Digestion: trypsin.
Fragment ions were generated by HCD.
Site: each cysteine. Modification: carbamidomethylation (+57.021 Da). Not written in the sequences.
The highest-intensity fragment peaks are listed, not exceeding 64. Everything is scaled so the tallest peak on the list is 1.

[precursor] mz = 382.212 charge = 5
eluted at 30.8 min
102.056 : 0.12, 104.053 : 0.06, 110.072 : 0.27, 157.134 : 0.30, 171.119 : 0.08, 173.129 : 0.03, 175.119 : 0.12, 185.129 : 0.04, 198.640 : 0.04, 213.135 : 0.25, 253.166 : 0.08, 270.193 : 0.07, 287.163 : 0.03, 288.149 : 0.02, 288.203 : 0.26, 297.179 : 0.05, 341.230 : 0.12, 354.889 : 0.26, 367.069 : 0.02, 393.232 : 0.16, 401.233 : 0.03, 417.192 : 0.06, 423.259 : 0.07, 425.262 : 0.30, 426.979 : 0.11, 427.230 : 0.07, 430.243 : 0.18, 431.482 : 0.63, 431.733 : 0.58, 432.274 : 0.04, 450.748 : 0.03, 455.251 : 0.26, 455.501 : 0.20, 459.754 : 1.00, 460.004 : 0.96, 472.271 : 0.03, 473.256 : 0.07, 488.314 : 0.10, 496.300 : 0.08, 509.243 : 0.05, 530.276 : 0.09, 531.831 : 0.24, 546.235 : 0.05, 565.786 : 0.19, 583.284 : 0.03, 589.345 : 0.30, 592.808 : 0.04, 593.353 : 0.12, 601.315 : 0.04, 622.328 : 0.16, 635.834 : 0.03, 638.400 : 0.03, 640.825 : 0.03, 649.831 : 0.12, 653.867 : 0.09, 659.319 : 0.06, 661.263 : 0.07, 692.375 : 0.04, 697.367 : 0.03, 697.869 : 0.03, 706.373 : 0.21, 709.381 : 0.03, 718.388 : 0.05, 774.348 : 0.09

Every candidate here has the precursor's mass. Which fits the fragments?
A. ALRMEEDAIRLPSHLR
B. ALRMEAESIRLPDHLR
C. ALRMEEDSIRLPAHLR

Selected: C, ALRMEEDSIRLPAHLR.

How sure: very high, 99%
Peak identities: 102.056 = imm. E | 104.053 = imm. M | 110.072 = imm. H | 157.134 = a2 | 171.119 = b3++ | 175.119 = y1 | 185.129 = b2 | 213.135 = y3++ | 270.193 = y2-H2O | 288.149 = internal-RM | 288.203 = y2 | 297.179 = y5++ | 341.230 = b3 | 354.889 = y9+++ | 393.232 = y10+++ | 401.233 = internal-LRM | 417.192 = internal-RME | 423.259 = y7-NH3++ | 425.262 = y3 | 472.271 = b4 | 488.314 = y8++ | 496.300 = y4 | 530.276 = internal-LRME | 531.831 = y9++ | 546.235 = internal-RMEE | 589.345 = y10++ | 593.353 = y5 | 601.315 = b5 | 653.867 = y11++ | 697.367 = b12-H2O++ | 697.869 = b12-H2O++ 13C | 706.373 = b12++ | 709.381 = y12-H2O++ | 718.388 = y12++